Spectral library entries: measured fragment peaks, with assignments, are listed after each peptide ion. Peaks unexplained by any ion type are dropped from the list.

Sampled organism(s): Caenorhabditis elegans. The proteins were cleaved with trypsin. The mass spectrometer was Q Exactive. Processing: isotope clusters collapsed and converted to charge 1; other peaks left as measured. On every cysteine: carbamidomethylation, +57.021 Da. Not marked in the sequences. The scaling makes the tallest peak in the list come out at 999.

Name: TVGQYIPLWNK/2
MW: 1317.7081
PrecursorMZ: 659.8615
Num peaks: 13
147.112 52 y1
159.092 122 W immonium
173.128 999 a2
183.149 58 IP-CO internal
186.087 241 GQ internal
201.123 185 b2
211.143 42 IP internal
261.156 107 y2
349.151 51 GQY internal
447.235 64 y3
657.371 753 y5
933.508 42 y7
1118.606 177 y9
Conf.: 99%